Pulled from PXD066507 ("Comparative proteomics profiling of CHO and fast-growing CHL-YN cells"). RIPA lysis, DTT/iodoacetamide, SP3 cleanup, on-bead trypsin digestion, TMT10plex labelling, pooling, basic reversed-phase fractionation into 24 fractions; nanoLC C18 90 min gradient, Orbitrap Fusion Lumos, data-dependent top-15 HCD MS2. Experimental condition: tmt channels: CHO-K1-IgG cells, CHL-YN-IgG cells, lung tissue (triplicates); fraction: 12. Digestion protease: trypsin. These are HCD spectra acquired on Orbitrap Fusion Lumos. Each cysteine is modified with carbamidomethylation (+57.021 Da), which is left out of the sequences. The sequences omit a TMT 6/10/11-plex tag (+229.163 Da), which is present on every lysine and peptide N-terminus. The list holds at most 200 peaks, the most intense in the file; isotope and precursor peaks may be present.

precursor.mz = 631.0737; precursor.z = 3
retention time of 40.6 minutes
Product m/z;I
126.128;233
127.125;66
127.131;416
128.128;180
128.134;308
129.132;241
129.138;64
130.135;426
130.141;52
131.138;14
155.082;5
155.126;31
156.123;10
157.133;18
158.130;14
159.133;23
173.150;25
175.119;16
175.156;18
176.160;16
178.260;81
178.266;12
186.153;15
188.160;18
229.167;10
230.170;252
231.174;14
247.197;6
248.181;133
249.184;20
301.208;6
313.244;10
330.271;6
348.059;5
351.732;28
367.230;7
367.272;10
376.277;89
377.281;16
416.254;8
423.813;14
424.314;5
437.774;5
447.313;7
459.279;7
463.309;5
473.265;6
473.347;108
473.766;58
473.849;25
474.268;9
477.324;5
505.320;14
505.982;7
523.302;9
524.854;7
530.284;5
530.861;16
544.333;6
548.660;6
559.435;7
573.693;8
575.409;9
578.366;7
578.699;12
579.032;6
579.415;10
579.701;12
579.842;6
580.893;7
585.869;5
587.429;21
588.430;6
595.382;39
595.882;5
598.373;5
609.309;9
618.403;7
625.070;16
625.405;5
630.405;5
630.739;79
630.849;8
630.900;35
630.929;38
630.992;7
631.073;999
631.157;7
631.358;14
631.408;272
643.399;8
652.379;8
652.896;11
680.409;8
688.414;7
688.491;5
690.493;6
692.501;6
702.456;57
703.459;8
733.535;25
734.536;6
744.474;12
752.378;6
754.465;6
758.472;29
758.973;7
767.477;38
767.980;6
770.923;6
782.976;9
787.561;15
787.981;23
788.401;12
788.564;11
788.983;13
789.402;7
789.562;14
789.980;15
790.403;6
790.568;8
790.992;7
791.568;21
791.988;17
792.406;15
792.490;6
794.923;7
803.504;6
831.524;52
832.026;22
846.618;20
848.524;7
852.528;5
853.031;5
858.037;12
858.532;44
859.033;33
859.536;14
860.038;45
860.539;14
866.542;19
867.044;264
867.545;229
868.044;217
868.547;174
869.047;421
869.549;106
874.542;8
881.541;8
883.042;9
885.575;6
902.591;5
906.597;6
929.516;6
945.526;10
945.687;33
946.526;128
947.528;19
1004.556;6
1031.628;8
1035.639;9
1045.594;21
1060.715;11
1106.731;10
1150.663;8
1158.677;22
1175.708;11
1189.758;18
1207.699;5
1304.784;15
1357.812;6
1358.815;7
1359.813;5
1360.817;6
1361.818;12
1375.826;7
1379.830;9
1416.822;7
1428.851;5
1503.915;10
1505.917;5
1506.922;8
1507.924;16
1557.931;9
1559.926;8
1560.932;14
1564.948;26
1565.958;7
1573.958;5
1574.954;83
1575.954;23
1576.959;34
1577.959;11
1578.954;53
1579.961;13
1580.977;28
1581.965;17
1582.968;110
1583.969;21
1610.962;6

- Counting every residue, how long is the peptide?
  8 residues long.

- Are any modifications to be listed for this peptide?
  No modifications to list.

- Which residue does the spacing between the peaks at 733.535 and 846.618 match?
  The residue matching the gap of 113.083 is leucine or isoleucine (L/I), residue mass 113.084.

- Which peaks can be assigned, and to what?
  631.073	prec³⁺
130.135	reporter ion
127.131	reporter ion
128.134	reporter ion
631.408	prec³⁺ M+1
230.170	intact tag
129.132	reporter ion
126.128	reporter ion
128.128	reporter ion
946.526	b4
473.347	y4²⁺
376.277	y1
127.125	reporter ion
129.138	reporter ion
473.766	b4²⁺
702.456	b2
130.141	reporter ion
595.382	y6²⁺
945.687	y4
758.472	b7²⁺
351.732	b2²⁺
473.849	y4²⁺ M+1
733.535	y2
1158.677	b6
1045.594	b5
587.429	b1
846.618	y3
947.528	b4 M+1
1189.758	y6
625.070	prec-H2O³⁺
377.281	y1 M+1
530.861	y5²⁺
1304.784	y7
131.138	reporter ion
231.174	intact tag M+1
423.813	y3²⁺
652.896	y7²⁺
1060.715	y5
367.272	y2²⁺
523.302	b5²⁺
474.268	b4²⁺ M+1
416.254	b3²⁺
703.459	b2 M+1
758.973	b7²⁺ M+1
559.435	a1
734.536	y2 M+1
588.430	b1 M+1
803.504	a3
579.842	b6²⁺
625.405	prec-H2O³⁺ M+1
595.882	y6²⁺ M+1
424.314	y3²⁺ M+1

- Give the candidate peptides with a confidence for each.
  * KDEDVLKK | very high

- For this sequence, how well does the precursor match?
  The error is +1.7 ppm relative to the theoretical m/z of 631.0727.

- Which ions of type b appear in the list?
  b1, b2, b3, b4, b5, b6 and b7.